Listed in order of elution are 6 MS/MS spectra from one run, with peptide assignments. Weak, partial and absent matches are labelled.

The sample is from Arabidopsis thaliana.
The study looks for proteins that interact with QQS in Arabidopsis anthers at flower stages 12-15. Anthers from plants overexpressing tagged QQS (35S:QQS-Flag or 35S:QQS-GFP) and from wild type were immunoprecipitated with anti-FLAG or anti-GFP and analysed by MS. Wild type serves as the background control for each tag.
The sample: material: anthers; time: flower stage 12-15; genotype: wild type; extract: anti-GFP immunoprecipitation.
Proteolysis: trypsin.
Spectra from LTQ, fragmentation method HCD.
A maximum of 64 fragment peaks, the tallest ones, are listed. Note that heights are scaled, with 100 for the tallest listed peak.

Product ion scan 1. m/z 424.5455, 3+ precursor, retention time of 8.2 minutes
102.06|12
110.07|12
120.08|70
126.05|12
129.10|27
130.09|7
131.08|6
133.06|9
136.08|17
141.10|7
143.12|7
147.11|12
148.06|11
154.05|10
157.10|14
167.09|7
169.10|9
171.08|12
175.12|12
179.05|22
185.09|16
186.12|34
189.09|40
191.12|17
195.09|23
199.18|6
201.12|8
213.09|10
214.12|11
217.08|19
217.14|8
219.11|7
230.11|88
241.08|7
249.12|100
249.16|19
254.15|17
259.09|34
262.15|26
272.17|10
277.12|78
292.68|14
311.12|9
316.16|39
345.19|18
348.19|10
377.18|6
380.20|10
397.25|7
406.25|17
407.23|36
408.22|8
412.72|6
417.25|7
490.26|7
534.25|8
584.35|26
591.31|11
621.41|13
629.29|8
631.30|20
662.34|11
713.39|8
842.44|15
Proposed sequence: SENVEEPSKPR
Posterior probability: 90%
Other contenders: none in contention
PTMs: none; Chemical formula: C52H86N16O21
Peak annotations:
175.12 → y1+
272.17 → y2+
584.35 → y5+
292.68 → y5++
713.39 → y6+
842.44 → y7+
217.08 → b2+
348.19 → y6-H2O++
412.72 → y7-H2O++
189.09 → a2+
102.06 → imm(E)

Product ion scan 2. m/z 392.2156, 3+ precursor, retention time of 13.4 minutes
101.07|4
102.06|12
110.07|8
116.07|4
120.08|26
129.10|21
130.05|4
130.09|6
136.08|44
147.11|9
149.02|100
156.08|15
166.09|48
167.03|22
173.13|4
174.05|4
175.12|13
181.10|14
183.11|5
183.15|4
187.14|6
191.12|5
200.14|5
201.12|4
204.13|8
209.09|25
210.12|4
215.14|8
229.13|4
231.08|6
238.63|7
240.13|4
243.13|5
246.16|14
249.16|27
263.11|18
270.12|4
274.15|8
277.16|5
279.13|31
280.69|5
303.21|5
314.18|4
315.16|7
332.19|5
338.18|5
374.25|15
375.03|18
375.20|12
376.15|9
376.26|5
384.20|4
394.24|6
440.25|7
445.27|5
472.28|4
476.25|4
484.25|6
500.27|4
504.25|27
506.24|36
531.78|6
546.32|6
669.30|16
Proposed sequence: KEELETLQGK
Posterior probability: 90%
Other contenders: none in contention
PTMs: none; Chemical formula: C50H87N13O19
Peak annotations:
147.11 → y1+
204.13 → y2+
332.19 → y3+
445.27 → y4+
546.32 → y5+
338.18 → y6++
500.27 → b4+
315.16 → b5++
129.10 → y1-H2O+
130.09 → y1-NH3+
314.18 → y3-H2O+
240.13 → b2-H2O+
101.07 → imm(Q)
102.06 → imm(E)

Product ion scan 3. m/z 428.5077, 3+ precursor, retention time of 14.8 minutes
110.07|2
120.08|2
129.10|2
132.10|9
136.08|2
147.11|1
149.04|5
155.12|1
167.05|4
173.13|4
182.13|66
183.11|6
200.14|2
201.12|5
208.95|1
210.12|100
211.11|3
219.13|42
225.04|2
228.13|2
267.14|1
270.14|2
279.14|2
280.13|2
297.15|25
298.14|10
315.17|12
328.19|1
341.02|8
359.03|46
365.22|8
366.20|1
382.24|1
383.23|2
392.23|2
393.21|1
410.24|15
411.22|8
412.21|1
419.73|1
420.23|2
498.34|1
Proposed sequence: unidentified

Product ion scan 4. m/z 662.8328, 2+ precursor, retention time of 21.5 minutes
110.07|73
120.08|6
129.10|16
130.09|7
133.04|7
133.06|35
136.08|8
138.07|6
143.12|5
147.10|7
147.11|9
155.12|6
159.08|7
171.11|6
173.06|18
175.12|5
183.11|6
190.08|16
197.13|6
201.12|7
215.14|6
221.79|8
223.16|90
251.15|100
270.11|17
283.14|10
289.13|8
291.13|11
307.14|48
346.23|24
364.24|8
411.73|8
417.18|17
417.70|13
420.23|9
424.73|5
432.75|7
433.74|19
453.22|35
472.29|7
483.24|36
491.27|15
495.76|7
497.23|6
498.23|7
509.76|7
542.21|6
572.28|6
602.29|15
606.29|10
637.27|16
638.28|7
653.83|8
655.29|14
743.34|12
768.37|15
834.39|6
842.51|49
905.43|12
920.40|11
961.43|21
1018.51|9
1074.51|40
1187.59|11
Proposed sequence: HLLSMHDAIC(cam)K
Posterior probability: 90%
Other contenders: none in contention
PTMs: carbamidomethylation on C10; Chemical formula: C56H93N17O16S2
Peak annotations:
147.11 → y1+
307.14 → y2+
420.23 → y3+
491.27 → y4+
606.29 → y5+
961.43 → y8+
1074.51 → y9+
1187.59 → y10+
251.15 → b2+
364.24 → b3+
834.39 → b7+
417.70 → b7++
905.43 → b8+
453.22 → b8++
1018.51 → b9+
509.76 → b9++
129.10 → y1-H2O+
130.09 → y1-NH3+
289.13 → y2-H2O+
346.23 → b3-H2O+
223.16 → a2+
653.83 → p-H2O++
183.11 → internal-LS-H2O
201.12 → internal-LS
110.07 → imm(H)
133.04 → imm(C(cam))

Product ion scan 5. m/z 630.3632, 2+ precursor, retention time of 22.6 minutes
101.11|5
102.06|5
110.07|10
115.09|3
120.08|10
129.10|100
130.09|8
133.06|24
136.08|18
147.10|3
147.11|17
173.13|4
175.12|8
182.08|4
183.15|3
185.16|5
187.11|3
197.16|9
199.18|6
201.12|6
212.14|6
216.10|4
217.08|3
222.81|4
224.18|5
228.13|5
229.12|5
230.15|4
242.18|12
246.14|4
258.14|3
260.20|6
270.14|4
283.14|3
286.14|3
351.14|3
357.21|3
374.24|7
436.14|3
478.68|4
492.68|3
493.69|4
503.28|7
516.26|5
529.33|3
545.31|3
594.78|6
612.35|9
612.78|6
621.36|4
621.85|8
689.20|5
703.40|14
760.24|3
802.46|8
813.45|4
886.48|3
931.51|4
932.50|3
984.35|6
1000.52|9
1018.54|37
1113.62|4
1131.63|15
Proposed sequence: KLSEVTVENLK
Posterior probability: 99%
Other contenders: none in contention
PTMs: none; Chemical formula: C55H98N14O19
Peak annotations:
147.11 → y1+
260.20 → y2+
374.24 → y3+
503.28 → y4+
703.40 → y6+
802.46 → y7+
931.51 → y8+
1018.54 → y9+
1131.63 → y10+
242.18 → b2+
886.48 → b8+
1000.52 → b9+
1113.62 → b10+
129.10 → y1-H2O+
130.09 → y1-NH3+
357.21 → y3-NH3+
224.18 → b2-H2O+
101.11 → a1+
621.36 → p-H2O++
621.85 → p-NH3++
102.06 → imm(E)

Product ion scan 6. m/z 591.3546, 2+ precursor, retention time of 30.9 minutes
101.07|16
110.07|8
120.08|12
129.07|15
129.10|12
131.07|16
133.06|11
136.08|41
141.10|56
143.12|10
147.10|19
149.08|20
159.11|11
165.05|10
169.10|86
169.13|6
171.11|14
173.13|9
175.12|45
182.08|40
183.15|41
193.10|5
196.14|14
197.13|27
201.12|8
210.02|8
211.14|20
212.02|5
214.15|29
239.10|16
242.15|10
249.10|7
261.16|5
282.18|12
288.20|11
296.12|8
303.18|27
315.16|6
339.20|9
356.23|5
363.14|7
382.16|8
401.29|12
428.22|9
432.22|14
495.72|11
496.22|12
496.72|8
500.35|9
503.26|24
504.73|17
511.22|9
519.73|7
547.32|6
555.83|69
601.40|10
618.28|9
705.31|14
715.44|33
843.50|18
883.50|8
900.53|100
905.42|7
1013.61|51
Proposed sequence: APLGQNTVLLR
Posterior probability: 99%
Other contenders: none in contention
PTMs: none; Chemical formula: C52H92N16O15
Peak annotations:
175.12 → y1+
288.20 → y2+
401.29 → y3+
500.35 → y4+
601.40 → y5+
715.44 → y6+
843.50 → y7+
900.53 → y8+
1013.61 → y9+
555.83 → y10++
169.10 → b2+
282.18 → b3+
339.20 → b4+
883.50 → y8-NH3+
547.32 → y10-NH3++
141.10 → a2+
143.12 → internal-LG-CO
171.11 → internal-LG
173.13 → internal-TV-CO
183.15 → internal-PL-CO
201.12 → internal-TV
211.14 → internal-PL
315.16 → internal-NTV
101.07 → imm(Q)